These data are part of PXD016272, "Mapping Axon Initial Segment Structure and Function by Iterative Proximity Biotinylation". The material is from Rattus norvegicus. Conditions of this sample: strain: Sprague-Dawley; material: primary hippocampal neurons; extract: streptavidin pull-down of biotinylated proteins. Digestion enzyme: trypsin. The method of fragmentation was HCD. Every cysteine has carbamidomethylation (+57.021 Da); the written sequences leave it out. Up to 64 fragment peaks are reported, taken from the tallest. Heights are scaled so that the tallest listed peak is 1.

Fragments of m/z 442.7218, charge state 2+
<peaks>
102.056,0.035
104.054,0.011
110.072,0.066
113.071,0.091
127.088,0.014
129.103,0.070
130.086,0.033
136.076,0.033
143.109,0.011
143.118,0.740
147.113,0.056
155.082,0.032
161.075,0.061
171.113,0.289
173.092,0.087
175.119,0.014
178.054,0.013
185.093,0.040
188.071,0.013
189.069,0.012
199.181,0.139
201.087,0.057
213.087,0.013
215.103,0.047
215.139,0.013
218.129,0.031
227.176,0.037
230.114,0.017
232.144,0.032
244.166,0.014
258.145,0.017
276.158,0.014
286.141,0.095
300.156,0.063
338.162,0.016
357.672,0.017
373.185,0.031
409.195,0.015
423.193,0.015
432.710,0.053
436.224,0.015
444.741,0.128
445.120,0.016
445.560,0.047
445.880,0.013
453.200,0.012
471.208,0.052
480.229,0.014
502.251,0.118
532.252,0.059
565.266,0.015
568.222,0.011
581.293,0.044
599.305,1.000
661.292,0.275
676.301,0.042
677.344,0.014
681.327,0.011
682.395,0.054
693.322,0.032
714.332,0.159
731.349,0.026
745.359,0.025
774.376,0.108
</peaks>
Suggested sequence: AVDPPEEK (confidence 0.95)
Elemental formula: C38H61N9O15 | Calculated mass: 883.4287 Da | Precursor mass error: +0.4 ppm | Matched intensity: 60% | Protein: Ankyrin 3 (Ank3, A0ABK0M8U1) | Position in protein: 2723-2730 | Organism: Rattus norvegicus | Measured neutral mass: 883.429 Da | Order taken from the database: A1-V2, P5-E6
Ions assigned: {"147.113": "y1 +K", "276.158": "y2 +E", "502.251": "y4 +PE", "599.305": "y5 +P", "300.156": "y5^2", "714.332": "y6 +D", "357.672": "y6^2", "171.113": "b2 +AV", "286.141": "b3 +D", "129.103": "y1-H2O", "130.086": "y1-NH3", "581.293": "y5-H2O", "143.118": "a2", "258.145": "a3", "185.093": "internal DP-CO", "213.087": "internal DP", "215.103": "internal VD", "453.200": "internal PPEE", "102.056": "imm E"}